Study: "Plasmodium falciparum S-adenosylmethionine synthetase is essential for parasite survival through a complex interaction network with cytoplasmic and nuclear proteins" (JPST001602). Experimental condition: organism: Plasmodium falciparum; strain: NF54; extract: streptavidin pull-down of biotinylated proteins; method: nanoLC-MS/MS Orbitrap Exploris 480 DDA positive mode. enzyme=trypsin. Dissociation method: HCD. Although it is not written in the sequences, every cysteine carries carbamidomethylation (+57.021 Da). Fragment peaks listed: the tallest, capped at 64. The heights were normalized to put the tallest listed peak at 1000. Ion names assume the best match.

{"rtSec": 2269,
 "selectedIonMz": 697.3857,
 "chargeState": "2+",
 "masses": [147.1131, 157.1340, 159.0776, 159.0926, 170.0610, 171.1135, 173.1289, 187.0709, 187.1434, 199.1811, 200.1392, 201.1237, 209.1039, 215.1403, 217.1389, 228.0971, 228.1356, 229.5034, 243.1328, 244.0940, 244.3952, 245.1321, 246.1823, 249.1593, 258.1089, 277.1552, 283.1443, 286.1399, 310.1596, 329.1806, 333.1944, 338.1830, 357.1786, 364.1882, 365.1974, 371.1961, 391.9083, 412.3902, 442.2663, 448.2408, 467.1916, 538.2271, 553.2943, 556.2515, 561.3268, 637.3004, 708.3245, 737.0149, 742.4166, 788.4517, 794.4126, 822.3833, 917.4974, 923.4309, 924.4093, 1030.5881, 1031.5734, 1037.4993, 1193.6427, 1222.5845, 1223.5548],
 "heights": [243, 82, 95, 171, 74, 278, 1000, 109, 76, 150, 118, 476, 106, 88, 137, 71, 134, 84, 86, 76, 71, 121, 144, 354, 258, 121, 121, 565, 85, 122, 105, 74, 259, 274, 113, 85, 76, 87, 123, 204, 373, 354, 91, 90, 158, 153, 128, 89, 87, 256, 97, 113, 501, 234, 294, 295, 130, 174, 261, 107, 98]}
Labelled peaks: y1 = 147.1131; y2 = 246.1823; y4 = 448.2408; y5 = 561.3268; y7 = 788.4517; y8 = 917.4974; y9 = 1030.5881; y10 = 1193.6427; b2 = 201.1237; b3 = 364.1882; a2 = 173.1289; int IEN = 357.1786
ID: SIYIENLISDVK [99%]
Mods: none
Calculated mass: 1392.7500 Da
Precursor mass error: +4.9 ppm
Matched intensity: 37%
Backbone bonds with an ion: 8 of 11
Measured neutral mass: 1392.757 Da
Peptide ends: one end was not made by the enzyme
Residues whose order the peaks leave open: S1-I2, N6-L7, S9-D10